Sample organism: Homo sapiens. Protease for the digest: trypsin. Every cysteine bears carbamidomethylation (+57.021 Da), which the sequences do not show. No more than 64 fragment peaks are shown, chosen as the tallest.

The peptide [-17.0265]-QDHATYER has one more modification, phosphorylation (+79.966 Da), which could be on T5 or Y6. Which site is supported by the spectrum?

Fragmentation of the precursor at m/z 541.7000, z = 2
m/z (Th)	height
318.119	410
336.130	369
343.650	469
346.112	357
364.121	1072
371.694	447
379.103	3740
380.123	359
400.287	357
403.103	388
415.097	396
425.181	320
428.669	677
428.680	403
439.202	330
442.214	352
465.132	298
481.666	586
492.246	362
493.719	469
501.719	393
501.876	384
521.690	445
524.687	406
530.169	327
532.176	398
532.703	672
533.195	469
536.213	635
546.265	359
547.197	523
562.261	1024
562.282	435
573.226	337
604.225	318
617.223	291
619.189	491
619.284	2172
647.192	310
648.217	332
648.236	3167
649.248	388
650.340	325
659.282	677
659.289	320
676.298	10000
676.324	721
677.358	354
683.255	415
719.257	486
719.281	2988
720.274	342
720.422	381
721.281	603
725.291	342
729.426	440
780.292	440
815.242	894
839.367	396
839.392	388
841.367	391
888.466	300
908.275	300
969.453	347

Localization to Y6 is in line with b(5) at 536.213 and y(3) at 547.197; localization to T5 is not. The modified residue is Y6: [-17.0265]-QDHATY[+79.9663]ER.

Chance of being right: 0.98
Peak assignments:
- a(3), 336.130
- b(3)-H2O, 346.112
- b(3), 364.121
- y(6)++, 428.669
- y(3)-NH3, 530.169
- parent-H2O++, 532.703
- parent-NH3++, 533.195
- b(5), 536.213
- y(3), 547.197
- y(4), 648.236
- y(5), 719.281
- b(7), 908.275